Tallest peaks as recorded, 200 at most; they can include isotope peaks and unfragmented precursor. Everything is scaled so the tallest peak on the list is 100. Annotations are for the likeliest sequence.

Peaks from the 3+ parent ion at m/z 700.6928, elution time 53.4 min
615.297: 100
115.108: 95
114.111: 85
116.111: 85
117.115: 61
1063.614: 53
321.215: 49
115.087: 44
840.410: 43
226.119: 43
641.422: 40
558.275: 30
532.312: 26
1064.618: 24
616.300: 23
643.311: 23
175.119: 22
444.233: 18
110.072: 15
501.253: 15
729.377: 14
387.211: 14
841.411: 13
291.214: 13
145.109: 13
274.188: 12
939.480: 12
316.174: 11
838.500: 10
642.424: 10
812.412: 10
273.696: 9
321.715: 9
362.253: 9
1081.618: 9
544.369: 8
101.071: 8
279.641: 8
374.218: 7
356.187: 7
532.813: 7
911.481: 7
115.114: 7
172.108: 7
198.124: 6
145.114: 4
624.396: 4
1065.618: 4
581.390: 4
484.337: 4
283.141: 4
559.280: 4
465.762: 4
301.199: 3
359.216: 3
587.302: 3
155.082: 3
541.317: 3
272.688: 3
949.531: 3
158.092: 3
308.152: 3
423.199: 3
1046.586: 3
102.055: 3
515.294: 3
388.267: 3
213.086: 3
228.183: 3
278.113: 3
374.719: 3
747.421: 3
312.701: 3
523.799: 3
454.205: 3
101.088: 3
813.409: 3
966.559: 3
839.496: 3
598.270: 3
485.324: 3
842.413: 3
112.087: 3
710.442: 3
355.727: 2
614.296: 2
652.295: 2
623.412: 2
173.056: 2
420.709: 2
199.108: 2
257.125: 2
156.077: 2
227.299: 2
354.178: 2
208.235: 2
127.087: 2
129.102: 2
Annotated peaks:
175.119 → y(1) +R
544.369 → y(3) +PK(itraq4)
272.688 → y(3) 2+
641.422 → y(4) +P
321.215 → y(4) 2+
316.174 → b(2) +(itraq4)-GN
387.211 → b(3) +A
444.233 → b(4) +G
501.253 → b(5) +G
558.275 → b(6) +G
615.297 → b(7) +G
840.410 → b(9) +PQ
939.480 → b(10) +V
158.092 → y(1)-NH3
623.412 → y(4)-H2O
624.396 → y(4)-NH3
312.701 → y(4)-NH3 2+
710.442 → y(5)-H3PO4
355.727 → y(5)-H3PO4 2+
838.500 → y(6)-H3PO4
966.559 → y(7)-H3PO4
1063.614 → y(8)-H3PO4
532.312 → y(8)-H3PO4 2+
598.270 → b(7)-NH3
359.216 → a(3)
587.302 → a(7)
812.412 → a(9)
911.481 → a(10)
127.087 → GP-CO internal
155.082 → GP internal
198.124 → PQ-CO internal
226.119 → PQ internal
257.125 → QQ internal
283.141 → GPQ internal
354.178 → PQQ internal
101.071 → Q immonium
112.087 → R-NH3 immonium
145.109 → intact tag
114.111 → reporter ion
115.108 → reporter ion
115.114 → reporter ion
116.111 → reporter ion
117.115 → reporter ion
321.715 → y(4) 2+ M+1
532.813 → y(8)-H3PO4 2+ M+1
559.280 → b(6) M+1
616.300 → b(7) M+1
642.424 → y(4) M+1
813.409 → a(9) M+1
839.496 → y(6)-H3PO4 M+1
841.411 → b(9) M+1
842.413 → b(9) M+2
1064.618 → y(8)-H3PO4 M+1
1065.618 → y(8)-H3PO4 M+2
Proposed sequence: (itraq4)-GNAGGGGPQVPQQS(ph)PPK(itraq4)R
Probability: 99%
PTMs: an iTRAQ 4-plex tag on the N-terminus, phosphorylation on S14 and an iTRAQ 4-plex tag on K17 | Formula: C80[13C]6H143N28[15N]2O29P | Mass error: +2.3 ppm | Explained intensity: 79% | Cleavages seen: 11 of 17 | Protein match: Protein FAM53C (Fam53c, Q8BXQ8) | Position in protein: 149-166 | Species: Mus musculus | Precursor neutral mass: 2099.057 Da | Order not shown by the fragments: G1-N2, P8-Q9, P11-S14, P16-K17

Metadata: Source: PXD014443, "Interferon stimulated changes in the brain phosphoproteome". In terms of species, the sample is from Mus musculus. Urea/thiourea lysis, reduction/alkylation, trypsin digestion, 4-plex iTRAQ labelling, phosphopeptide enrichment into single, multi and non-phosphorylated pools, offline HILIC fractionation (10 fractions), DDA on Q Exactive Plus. The sample: material: primary astrocytes; extract: singly phosphorylated peptides; fraction: 2. Proteins were cut into peptides with trypsin.